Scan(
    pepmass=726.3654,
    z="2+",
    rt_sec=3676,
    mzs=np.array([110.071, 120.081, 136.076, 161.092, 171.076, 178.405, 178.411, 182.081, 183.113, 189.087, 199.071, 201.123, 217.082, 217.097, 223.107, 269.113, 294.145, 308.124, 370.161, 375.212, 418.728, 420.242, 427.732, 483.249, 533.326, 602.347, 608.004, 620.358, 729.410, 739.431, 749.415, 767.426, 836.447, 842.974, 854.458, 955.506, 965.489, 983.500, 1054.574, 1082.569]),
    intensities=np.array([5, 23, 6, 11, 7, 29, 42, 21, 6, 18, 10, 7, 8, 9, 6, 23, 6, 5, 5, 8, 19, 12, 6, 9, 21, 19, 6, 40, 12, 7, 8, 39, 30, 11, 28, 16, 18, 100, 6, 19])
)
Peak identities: 182.081 is y1+ +Y | 269.113 is y2+ +S | 370.161 is y3+ +T | 420.242 is b1+ +[TMTpro]-D | 533.326 is b2+ +L | 620.358 is b3+ +S | 767.426 is b4+ +F | 854.458 is b5+ +S | 983.500 is b6+ +E | 1082.569 is b7+ +V | 602.347 is b3-H2O+ | 749.415 is b4-H2O+ | 836.447 is b5-H2O+ | 965.489 is b6-H2O+ | 739.431 is a4+ | 955.506 is a6+ | 1054.574 is a7+ | 161.092 is TS-CO internal | 171.076 is TS-H2O internal | 183.113 is LS-H2O internal | 189.087 is TS internal | 199.071 is SE-H2O internal | 201.123 is LS internal | 217.082 is SE internal | 120.081 is Imm-F | 136.076 is Imm-Y
Candidates, best first: {"[TMTpro]-DLSFSEVTSY": "99%"}
Mass error: +0.7 ppm; Intensity explained: 75%; Cleavages seen: 9 of 9; Protein match: Collagen alpha-1(XII) chain (COL12A1, Q99715); Residues: 637-646; Organism: Homo sapiens; Neutral mass: 1450.716 Da; Cleavage: one end was not made by the enzyme

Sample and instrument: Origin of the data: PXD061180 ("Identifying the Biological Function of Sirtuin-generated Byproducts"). The sample was obtained from Homo sapiens. Sample details: strain: HCT116; material: cell lysate; extract: soluble fraction after 48-58 °C heat gradient; multiplexed treatments: water control, O-acetyl-ADP-ribose, ADP-ribose, nicotinamide, NAD, AMP (1 mM each). enzyme=trypsin. How were the spectra acquired? On Orbitrap Fusion Lumos, using HCD.